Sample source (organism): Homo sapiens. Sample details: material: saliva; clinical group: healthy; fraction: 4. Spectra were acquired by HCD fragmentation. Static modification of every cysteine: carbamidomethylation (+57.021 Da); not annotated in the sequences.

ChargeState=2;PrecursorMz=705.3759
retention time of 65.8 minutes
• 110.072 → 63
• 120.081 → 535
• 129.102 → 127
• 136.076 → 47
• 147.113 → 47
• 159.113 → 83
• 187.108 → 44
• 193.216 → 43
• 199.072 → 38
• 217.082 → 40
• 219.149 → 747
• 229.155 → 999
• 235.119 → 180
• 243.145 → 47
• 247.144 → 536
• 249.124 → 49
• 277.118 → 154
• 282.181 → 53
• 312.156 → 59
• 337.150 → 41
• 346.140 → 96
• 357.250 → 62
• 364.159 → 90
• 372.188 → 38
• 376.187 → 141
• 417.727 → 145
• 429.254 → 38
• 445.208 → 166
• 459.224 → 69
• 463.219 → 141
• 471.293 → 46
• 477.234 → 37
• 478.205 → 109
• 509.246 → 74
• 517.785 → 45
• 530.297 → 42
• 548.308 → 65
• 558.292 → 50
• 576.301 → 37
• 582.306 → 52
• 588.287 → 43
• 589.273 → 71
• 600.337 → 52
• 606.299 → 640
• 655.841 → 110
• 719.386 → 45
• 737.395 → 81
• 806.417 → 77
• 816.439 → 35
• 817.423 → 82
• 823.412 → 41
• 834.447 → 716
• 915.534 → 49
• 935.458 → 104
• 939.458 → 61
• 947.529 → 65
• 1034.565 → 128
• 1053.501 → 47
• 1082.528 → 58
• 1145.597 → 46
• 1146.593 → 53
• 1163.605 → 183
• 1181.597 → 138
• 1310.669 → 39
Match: VFQ[Deamidated]SLPHENKPL (prob. 0.99)
Formula: C65H100N16O19; Organism: Homo sapiens; Precursor neutral mass: 1408.737 Da
Assigned peaks: [(110.07, "immonium H"), (120.08, "immonium F"), (199.07, "internal-Q[Deamidated]S-H2O"), (217.08, "internal-Q[Deamidated]S"), (219.15, "a2"), (229.16, "y2"), (235.12, "internal-PH"), (243.15, "internal-NK"), (247.14, "b2"), (249.12, "internal-FQ[Deamidated]-CO"), (277.12, "internal-FQ[Deamidated]"), (357.25, "y3"), (364.16, "internal-PHE"), (372.19, "internal-ENK"), (376.19, "b3"), (417.73, "y7++"), (445.21, "b4-H2O"), (463.22, "b4"), (471.29, "y4"), (477.23, "internal-FQ[Deamidated]SL"), (478.21, "internal-PHEN"), (509.25, "internal-HENK"), (517.79, "y9++"), (548.31, "a5"), (558.29, "b5-H2O"), (576.30, "b5"), (582.31, "y10++"), (600.34, "y5"), (606.30, "internal-PHENK"), (655.84, "y11++"), (719.39, "y6-H2O"), (737.40, "y6"), (816.44, "y7-H2O"), (817.42, "y7-NH3"), (834.45, "y7"), (939.46, "b8"), (947.53, "y8"), (1034.57, "y9"), (1053.50, "b9"), (1145.60, "y10-H2O"), (1146.59, "y10-H2O iso1"), (1163.61, "y10"), (1181.60, "b10"), (1310.67, "y11")]